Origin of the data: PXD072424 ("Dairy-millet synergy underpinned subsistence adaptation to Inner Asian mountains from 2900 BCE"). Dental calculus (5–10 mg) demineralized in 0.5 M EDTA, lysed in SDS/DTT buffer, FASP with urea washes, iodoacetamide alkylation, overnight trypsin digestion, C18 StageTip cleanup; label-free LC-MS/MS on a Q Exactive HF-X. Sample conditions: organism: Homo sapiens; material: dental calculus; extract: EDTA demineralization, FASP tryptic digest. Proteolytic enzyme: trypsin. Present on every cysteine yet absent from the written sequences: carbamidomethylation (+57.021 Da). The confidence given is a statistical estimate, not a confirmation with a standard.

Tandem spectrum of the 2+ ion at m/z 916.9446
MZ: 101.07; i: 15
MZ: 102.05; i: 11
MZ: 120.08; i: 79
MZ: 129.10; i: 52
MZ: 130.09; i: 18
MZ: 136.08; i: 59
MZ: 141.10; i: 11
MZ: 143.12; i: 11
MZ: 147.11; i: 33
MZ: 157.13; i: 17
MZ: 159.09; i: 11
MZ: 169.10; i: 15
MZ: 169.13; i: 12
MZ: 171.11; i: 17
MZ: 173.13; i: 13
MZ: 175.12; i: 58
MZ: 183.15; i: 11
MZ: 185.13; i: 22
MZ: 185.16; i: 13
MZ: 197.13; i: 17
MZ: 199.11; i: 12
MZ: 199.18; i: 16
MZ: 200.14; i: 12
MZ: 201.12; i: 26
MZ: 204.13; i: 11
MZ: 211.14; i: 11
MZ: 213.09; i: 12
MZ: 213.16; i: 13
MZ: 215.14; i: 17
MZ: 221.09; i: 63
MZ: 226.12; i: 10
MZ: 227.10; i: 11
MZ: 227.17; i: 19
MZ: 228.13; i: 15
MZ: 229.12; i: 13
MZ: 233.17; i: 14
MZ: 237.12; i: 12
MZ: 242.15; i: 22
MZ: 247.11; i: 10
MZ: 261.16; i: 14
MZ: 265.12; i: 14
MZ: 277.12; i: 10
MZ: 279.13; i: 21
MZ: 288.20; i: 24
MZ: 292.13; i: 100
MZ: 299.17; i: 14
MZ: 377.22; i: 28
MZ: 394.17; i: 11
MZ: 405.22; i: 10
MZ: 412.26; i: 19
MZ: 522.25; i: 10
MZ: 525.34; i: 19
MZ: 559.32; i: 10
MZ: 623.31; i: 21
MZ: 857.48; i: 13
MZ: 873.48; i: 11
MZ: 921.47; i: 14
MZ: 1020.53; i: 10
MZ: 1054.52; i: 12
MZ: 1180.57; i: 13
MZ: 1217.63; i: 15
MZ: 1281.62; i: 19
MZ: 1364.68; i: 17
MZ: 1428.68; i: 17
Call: YGALFTCVNALTM(ox)EVK (very high)
Calculated mass: 1831.8848 Da | Precursor mass error: -5.6 ppm | Neutral mass: 1831.875 Da
Interpreted peaks:
MZ: 101.07; i: 15; id: ?
MZ: 102.05; i: 11; id: E immonium
MZ: 120.08; i: 79; id: F immonium
MZ: 129.10; i: 52; id: y1-H2O
MZ: 130.09; i: 18; id: y1-NH3
MZ: 136.08; i: 59; id: Y immonium
MZ: 141.10; i: 11; id: ?
MZ: 143.12; i: 11; id: ?
MZ: 147.11; i: 33; id: y1
MZ: 157.13; i: 17; id: ?
MZ: 159.09; i: 11; id: ?
MZ: 169.10; i: 15; id: ?
MZ: 169.13; i: 12; id: ?
MZ: 171.11; i: 17; id: ?
MZ: 173.13; i: 13; id: ?
MZ: 175.12; i: 58; id: ?
MZ: 183.15; i: 11; id: ?
MZ: 185.13; i: 22; id: ?
MZ: 185.16; i: 13; id: ?
MZ: 197.13; i: 17; id: ?
MZ: 199.11; i: 12; id: ?
MZ: 199.18; i: 16; id: ?
MZ: 200.14; i: 12; id: ?
MZ: 201.12; i: 26; id: ?
MZ: 204.13; i: 11; id: ?
MZ: 211.14; i: 11; id: ?
MZ: 213.09; i: 12; id: ?
MZ: 213.16; i: 13; id: ?
MZ: 215.14; i: 17; id: ?
MZ: 221.09; i: 63; id: b2
MZ: 226.12; i: 10; id: ?
MZ: 227.10; i: 11; id: ?
MZ: 227.17; i: 19; id: ?
MZ: 228.13; i: 15; id: ?
MZ: 229.12; i: 13; id: ?
MZ: 233.17; i: 14; id: ?
MZ: 237.12; i: 12; id: ?
MZ: 242.15; i: 22; id: int. GAL
MZ: 247.11; i: 10; id: ?
MZ: 261.16; i: 14; id: ?
MZ: 265.12; i: 14; id: ?
MZ: 277.12; i: 10; id: ?
MZ: 279.13; i: 21; id: ?
MZ: 288.20; i: 24; id: ?
MZ: 292.13; i: 100; id: b3
MZ: 299.17; i: 14; id: int. NAL
MZ: 377.22; i: 28; id: a4
MZ: 394.17; i: 11; id: ?
MZ: 405.22; i: 10; id: b4
MZ: 412.26; i: 19; id: ?
MZ: 522.25; i: 10; id: y4
MZ: 525.34; i: 19; id: ?
MZ: 559.32; i: 10; id: ?
MZ: 623.31; i: 21; id: y5
MZ: 857.48; i: 13; id: ?
MZ: 873.48; i: 11; id: ?
MZ: 921.47; i: 14; id: y8
MZ: 1020.53; i: 10; id: y9
MZ: 1054.52; i: 12; id: ?
MZ: 1180.57; i: 13; id: y10
MZ: 1217.63; i: 15; id: ?
MZ: 1281.62; i: 19; id: y11
MZ: 1364.68; i: 17; id: y12-CH4SO
MZ: 1428.68; i: 17; id: y12